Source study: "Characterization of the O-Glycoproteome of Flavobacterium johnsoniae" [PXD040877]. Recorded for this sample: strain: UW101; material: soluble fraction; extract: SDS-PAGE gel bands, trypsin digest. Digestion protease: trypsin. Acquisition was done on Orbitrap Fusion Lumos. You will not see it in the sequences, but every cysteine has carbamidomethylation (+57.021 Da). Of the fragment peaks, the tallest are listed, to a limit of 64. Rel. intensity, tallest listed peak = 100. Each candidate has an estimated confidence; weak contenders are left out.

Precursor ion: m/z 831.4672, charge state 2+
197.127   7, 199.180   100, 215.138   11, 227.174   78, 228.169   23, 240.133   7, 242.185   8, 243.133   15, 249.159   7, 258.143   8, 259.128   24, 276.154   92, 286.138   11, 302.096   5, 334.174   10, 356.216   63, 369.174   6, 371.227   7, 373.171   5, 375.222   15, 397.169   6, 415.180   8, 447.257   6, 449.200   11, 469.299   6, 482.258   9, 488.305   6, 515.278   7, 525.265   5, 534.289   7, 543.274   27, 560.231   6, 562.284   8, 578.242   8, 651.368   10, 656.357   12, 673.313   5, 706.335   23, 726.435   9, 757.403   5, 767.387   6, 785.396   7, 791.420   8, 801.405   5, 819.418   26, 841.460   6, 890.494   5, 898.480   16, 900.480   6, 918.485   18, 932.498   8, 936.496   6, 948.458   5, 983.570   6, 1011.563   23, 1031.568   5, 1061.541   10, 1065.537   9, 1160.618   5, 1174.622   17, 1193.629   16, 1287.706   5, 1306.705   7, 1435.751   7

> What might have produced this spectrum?
LIEIKEDGIYLVKE
Estimated probability: 0.99

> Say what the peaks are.
* 199.180 = a2
* 215.138 = int. IE-CO
* 227.174 = b2
* 228.169 = int. VK
* 242.185 = int. IK
* 243.133 = int. IE
* 258.143 = y2-H2O
* 259.128 = y2-NH3
* 276.154 = y2
* 286.138 = int. DGI
* 302.096 = int. EDG
* 334.174 = int. GIY
* 356.216 = b3
* 371.227 = int. EIK
* 373.171 = int. KED
* 375.222 = y3
* 415.180 = int. EDGI
* 447.257 = int. GIYL
* 449.200 = int. DGIY
* 469.299 = b4
* 488.305 = y4
* 651.368 = y5
* 726.435 = b6
* 841.460 = b7
* 898.480 = b8
* 918.485 = y8-H2O
* 936.496 = y8
* 983.570 = a9
* 1011.563 = b9
* 1065.537 = y9
* 1174.622 = b10
* 1193.629 = y10
* 1287.706 = b11
* 1306.705 = y11
* 1435.751 = y12